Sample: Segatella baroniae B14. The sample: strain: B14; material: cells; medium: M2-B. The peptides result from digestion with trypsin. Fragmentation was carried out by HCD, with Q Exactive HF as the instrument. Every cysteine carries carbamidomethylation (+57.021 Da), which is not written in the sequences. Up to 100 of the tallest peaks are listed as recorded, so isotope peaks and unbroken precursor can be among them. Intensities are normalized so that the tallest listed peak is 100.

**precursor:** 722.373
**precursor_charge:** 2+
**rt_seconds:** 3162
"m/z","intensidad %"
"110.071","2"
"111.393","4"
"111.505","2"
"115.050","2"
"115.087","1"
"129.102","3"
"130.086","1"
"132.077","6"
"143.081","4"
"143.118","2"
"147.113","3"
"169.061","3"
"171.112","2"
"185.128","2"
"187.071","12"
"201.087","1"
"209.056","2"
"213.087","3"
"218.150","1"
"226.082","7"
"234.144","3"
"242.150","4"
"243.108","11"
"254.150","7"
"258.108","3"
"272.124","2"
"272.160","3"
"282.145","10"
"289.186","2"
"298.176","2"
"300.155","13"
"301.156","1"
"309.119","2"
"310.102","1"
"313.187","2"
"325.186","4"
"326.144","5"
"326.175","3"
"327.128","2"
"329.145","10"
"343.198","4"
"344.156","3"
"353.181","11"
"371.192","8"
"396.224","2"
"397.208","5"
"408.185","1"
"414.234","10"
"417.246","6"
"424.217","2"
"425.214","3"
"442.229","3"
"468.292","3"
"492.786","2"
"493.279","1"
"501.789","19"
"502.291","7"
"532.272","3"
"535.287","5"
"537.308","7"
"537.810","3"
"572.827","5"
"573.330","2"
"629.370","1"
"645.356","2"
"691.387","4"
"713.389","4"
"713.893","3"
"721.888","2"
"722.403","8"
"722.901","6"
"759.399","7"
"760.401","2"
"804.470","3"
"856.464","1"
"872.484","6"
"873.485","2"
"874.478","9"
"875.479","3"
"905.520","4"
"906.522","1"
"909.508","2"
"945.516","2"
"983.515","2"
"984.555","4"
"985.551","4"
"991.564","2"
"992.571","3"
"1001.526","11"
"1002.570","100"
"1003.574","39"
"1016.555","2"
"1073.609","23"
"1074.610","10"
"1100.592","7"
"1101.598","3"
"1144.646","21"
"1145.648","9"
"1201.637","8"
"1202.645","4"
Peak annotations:
- y1, 147.113
- y2, 218.150
- y3, 289.186
- y5, 417.246
- y6, 532.272
- y7, 645.356
- y8, 759.399
- y9, 872.484
- y10, 1001.526
- y11, 1100.592
- y12, 1201.637
- b2, 243.108
- b3, 344.156
- y1-H2O, 129.102
- y1-NH3, 130.086
- y3-NH3, 272.160
- y4-NH3, 343.198
- y10-H2O, 983.515
- b2-NH3, 226.082
- b3-H2O, 326.144
- b3-NH3, 327.128
- b4-H2O, 425.214
- y8 isotope, 760.401
- y9 isotope, 873.485
- y11 isotope, 1101.598
- y12 isotope, 1202.645
Top hit: NQTVEINLDGAAAK
Probability correct: 0.99
Modified residues: none
Species: Segatella baroniae
Observed mass: 1442.731 Da
Order taken from the database: N1-Q2, G10-A11
Probable co-eluting peptide: EGIAAPTIRPGFSK/2 at m/z 722.40, with b2 187.071, y2 234.144, b3 300.155, b4 371.192, b5 442.229, y5 535.287, y6 691.387, y7 804.470, y8 905.520, b9 909.508, y9 1002.570, y10 1073.609, y11 1144.646